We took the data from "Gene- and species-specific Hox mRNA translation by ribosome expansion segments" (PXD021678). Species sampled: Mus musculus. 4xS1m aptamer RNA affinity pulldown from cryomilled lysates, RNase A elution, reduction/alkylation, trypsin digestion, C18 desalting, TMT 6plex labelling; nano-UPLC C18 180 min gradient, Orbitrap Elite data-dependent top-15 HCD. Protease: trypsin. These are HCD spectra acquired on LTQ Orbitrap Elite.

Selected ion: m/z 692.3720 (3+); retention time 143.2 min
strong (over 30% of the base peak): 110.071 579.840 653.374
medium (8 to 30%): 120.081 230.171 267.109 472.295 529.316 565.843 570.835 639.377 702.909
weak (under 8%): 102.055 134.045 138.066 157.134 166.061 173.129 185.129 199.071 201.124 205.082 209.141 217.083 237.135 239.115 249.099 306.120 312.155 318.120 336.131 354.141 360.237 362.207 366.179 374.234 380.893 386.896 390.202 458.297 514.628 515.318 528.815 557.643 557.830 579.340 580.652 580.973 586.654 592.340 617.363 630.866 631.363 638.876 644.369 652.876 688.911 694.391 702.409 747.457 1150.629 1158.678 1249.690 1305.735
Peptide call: (+229.16)-C(+57.02)K(+229.16)PVNTFVHESLAD, probability 99%
Calculated mass: 2074.0923 Da
Bond coverage: 9 of 13
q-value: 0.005
Protein's organism: Bos taurus
Observed mass: 2074.094 Da
Termini: one end was not made by the enzyme
Fragment annotation: 134.045 y1, 205.082 y2, 390.202 b1, 747.457 b2, 374.234 b2^2, 472.295 b4^2, 529.316 b5^2, 1158.678 b6, 579.840 b6^2, 1305.735 b7, 653.374 b7^2, 702.909 b8^2, 570.835 b6-H2O^2, 644.369 b7-H2O^2, 694.391 b8-NH3^2, 362.207 a1, 157.134 internal LA-CO, 173.129 internal SL-CO, 185.129 internal LA, 199.071 internal ES-H2O, 201.124 internal SL, 209.141 internal VH-CO, 217.083 internal ES, 237.135 internal VH, 239.115 internal HE-CO, 249.099 internal HE-H2O, 267.109 internal HE, 336.131 internal HES-H2O, 354.141 internal HES, 366.179 internal VHE, 102.055 immonium E, 110.071 immonium H, 120.081 immonium F, 230.171 tag ion